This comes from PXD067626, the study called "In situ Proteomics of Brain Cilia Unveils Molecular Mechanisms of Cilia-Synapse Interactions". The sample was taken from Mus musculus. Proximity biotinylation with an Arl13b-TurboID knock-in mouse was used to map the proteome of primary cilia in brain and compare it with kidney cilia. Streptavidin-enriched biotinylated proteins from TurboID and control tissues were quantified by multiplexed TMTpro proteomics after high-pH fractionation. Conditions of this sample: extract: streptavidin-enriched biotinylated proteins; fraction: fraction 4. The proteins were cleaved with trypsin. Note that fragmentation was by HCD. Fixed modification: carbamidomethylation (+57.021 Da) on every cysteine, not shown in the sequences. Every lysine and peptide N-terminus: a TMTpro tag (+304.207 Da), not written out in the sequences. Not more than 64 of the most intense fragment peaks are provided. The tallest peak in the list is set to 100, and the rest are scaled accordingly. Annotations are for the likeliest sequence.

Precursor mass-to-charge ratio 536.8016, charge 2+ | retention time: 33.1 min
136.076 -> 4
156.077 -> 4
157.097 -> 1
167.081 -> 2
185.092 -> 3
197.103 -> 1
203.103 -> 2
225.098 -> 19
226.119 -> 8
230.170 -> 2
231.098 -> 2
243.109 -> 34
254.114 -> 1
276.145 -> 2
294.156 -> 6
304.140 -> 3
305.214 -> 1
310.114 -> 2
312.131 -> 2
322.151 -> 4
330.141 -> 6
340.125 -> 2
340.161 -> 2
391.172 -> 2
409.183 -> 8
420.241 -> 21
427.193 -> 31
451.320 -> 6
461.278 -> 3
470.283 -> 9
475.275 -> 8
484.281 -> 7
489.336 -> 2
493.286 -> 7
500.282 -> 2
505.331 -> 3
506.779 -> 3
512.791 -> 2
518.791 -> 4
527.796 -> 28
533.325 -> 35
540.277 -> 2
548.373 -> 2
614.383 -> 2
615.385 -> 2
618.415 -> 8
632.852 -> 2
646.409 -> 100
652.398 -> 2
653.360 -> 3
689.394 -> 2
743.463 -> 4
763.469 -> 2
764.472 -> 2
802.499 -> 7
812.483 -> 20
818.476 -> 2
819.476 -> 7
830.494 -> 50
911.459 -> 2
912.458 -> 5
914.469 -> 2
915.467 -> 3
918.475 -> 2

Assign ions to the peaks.
PS-CO internal (157.097) | PS-H2O internal (167.081) | PS internal (185.092) | y2-H2O (225.098) | y2 (243.109) | PSH-H2O internal (304.140) | cleaved tag (305.214) | y3-H2O (312.131) | PSH internal (322.151) | y3 (330.141) | y4-H2O (409.183) | b1 (420.241) | y4 (427.193) | b6-H2O 2+ (475.275) | b6 2+ (484.281) | a2 (505.331) | precursor-H2O 2+ (527.796) | b2 (533.325) | y5 (540.277) | a3 (618.415) | b3 (646.409) | y6 (653.360) | b4 (743.463) | a5 (802.499) | b5-H2O (812.483) | b5 (830.494)

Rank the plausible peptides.
DLLPSHS
Chance of being right: 99%

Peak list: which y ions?
y2, y3, y4, y5 and y6.